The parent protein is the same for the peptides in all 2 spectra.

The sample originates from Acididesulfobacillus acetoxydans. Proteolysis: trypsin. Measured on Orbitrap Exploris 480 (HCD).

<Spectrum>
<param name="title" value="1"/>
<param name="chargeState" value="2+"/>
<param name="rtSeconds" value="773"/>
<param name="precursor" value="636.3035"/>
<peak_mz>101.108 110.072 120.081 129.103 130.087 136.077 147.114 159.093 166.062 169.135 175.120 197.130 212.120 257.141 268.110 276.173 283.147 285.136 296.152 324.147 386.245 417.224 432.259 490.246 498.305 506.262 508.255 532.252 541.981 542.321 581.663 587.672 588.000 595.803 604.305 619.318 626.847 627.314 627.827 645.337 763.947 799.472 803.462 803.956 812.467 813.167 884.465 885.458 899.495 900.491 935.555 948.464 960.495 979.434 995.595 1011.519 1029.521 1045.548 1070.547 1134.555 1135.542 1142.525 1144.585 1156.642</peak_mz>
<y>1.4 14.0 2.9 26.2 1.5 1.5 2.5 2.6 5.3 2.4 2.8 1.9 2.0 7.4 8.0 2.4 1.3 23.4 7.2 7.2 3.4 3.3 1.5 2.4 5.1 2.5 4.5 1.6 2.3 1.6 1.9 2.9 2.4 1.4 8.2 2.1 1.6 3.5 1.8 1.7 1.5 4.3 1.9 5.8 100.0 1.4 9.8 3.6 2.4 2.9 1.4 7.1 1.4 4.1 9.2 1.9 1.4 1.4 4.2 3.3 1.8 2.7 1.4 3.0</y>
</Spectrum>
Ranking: {"HWGM(+15.99)VIDQNR": "99%"}
Ion assignments:
175.120	y(1) +R
417.224	y(3) +QN
532.252	y(4) +D
645.337	y(5) +I
948.464	y(8) +GM(+15.99)V
1134.555	y(9) +W
324.147	b(2) +HW
884.465	y(8)-64
1070.547	y(9)-64
296.152	a(2)
604.305	parent-64^2
110.072	imm H
159.093	imm W

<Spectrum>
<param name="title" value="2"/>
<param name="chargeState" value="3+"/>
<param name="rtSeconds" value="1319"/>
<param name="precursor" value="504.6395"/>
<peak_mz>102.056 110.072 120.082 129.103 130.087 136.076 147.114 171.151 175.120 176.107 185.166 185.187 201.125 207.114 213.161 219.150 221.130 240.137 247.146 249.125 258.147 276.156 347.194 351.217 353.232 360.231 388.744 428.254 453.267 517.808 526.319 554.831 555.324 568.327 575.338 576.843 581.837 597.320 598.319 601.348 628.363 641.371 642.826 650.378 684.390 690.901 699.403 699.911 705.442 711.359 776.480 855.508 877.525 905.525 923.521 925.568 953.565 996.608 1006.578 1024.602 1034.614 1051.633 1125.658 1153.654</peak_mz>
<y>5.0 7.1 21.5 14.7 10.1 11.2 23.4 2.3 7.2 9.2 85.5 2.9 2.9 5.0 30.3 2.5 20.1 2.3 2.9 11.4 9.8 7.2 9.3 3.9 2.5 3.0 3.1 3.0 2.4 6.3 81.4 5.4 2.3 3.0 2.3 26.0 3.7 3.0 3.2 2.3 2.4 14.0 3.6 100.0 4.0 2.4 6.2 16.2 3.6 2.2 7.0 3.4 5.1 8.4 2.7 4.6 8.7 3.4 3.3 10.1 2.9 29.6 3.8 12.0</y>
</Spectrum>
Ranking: {"LVFTPVRPVGVAEK": "99%"}
Ion assignments:
147.114	y(1) +K
276.156	y(2) +E
347.194	y(3) +A
699.403	y(7)
855.508	y(8) +R
428.254	y(8)^2
1051.633	y(10) +PV
526.319	y(10)^2
576.843	y(11)^2 +T
650.378	y(12)^2 +F
699.911	y(13)^2 +V
213.161	b(2) +LV
360.231	b(3) +F
129.103	y(1)-18
130.087	y(1)-17
258.147	y(2)-18
1034.614	y(10)-17
517.808	y(10)-17^2
568.327	y(11)-17^2
641.371	y(12)-18^2
690.901	y(13)-18^2
185.166	a(2)
219.150	internal VF-28
221.130	internal FT-28
247.146	internal VF
249.125	internal FT
353.232	internal PVR
102.056	imm E
120.082	imm F

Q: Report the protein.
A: 4Fe-4S ferredoxin-type, iron-sulphur binding domain protein (DEACI_1723, A0A8S0X0I1).

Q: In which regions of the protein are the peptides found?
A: HWGMVIDQNR (4-13), LVFTPVRPVGVAEK (153-166).

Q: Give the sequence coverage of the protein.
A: 24/238 residues (10%).